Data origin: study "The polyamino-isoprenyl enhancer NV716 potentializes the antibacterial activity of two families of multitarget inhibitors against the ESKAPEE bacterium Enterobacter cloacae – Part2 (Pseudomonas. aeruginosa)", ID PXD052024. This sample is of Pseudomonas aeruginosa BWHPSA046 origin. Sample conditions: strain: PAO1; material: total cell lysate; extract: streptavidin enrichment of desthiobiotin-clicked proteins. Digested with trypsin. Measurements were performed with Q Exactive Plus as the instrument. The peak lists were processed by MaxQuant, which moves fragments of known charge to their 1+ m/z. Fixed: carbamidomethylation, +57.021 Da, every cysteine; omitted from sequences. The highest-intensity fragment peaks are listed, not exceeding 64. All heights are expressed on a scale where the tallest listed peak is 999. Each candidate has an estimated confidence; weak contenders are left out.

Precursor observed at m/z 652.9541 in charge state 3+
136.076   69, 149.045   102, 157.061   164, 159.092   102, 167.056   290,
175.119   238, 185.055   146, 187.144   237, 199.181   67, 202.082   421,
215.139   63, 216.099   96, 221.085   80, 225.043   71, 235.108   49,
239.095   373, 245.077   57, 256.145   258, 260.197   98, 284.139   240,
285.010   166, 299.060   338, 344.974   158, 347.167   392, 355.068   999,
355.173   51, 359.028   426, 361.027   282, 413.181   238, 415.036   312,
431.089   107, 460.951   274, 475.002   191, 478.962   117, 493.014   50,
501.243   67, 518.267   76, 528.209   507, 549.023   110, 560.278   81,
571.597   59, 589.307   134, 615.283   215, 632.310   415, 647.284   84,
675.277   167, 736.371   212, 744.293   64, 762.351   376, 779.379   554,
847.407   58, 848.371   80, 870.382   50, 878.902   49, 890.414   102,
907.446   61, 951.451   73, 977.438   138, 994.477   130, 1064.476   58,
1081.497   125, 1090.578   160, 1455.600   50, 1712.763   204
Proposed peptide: SNPWEDFSSQFNK[+43.0058]GDR (0.90)
Mods: carbamylation on K13
Calculated monoisotopic mass: 1955.8398 Da
Precursor error: +0.3 ppm
Cleavages seen: 9 of 15
Protein: Small ribosomal subunit protein bS1 (rpsA, Q9HZ71)
Protein positions: 351-366
Taxon: Pseudomonas aeruginosa
Observed mass: 1955.840 Da
Residues the ladder does not order: S1-N2, P3-F7, G14-D15
Peak assignments: 175.119 (y1) | 347.167 (y3) | 518.267 (y4) | 632.310 (y5) | 779.379 (y6) | 907.446 (y7) | 994.477 (y8) | 1081.497 (y9) | 202.082 (b2) | 501.243 (y4-NH3) | 615.283 (y5-NH3) | 762.351 (y6-NH3) | 890.414 (y7-NH3) | 977.438 (y8-NH3) | 1064.476 (y9-NH3) | 1455.600 (y12-NH3) | 185.055 (b2-NH3) | 647.284 (p-NH3+++) | 413.181 (internal PWE) | 528.209 (internal PWED) | 675.277 (internal PWEDF) | 159.092 (imm W)